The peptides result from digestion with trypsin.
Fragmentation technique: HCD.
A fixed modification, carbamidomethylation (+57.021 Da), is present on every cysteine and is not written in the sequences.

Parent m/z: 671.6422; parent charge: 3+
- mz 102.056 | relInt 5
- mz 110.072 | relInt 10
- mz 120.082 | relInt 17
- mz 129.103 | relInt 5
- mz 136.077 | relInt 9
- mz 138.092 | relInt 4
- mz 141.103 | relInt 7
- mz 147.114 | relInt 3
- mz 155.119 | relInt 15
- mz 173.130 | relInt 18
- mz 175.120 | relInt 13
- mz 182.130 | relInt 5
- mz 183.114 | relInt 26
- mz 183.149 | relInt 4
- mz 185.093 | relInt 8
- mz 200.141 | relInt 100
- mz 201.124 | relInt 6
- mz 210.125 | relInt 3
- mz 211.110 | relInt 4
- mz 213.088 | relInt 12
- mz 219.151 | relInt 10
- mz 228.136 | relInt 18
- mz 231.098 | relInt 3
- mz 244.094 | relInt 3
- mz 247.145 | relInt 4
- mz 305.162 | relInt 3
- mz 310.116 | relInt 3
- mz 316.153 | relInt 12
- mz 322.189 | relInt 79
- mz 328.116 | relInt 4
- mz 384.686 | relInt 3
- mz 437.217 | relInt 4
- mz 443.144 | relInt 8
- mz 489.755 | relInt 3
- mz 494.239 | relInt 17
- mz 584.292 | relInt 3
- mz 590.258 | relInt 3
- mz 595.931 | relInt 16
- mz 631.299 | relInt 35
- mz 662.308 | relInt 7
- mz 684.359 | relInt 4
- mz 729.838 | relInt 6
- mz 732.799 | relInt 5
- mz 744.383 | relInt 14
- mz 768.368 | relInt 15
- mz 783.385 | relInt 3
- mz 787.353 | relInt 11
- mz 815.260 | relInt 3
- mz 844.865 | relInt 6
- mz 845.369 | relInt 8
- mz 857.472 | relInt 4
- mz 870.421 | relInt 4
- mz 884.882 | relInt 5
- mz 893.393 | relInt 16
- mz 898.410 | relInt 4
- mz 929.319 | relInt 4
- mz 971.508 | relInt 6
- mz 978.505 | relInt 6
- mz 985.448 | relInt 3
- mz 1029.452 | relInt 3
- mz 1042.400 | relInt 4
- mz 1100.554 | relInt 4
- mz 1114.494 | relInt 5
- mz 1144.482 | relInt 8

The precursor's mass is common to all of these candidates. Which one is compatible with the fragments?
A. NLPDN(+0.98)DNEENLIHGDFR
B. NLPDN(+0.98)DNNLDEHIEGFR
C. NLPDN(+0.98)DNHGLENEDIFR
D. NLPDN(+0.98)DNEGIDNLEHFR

A, NLPDN(+0.98)DNEENLIHGDFR.

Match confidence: 0.90
Also possible: NLPDNDN(+0.98)EENLIHGDFR (prob. 0.05)
What each peak is, taking the likeliest candidate: 102.056 [Imm-E]; 110.072 [Imm-H]; 120.082 [Imm-F]; 175.120 [y1]; 185.093 [int(PD-28)]; 200.141 [a2]; 210.125 [b2-18]; 211.110 [b2-17]; 213.088 [int(PD)]; 228.136 [b2]; 244.094 [int(NE)]; 305.162 [y2-17]; 310.116 [int(HGD)]; 316.153 [y5^2]; 322.189 [y2]; 328.116 [int(PDN(+0.98))]; 437.217 [y3]; 443.144 [int(PDN(+0.98)D)]; 494.239 [y4]; 595.931 [y15^3]; 631.299 [y5]; 729.838 [y12^2]; 744.383 [y6]; 787.353 [y13^2]; 844.865 [y14^2]; 845.369 [y14^2 M+1]; 857.472 [y7]; 884.882 [y15-17^2]; 893.393 [y15^2]; 971.508 [y8]; 1042.400 [b9]; 1100.554 [y9]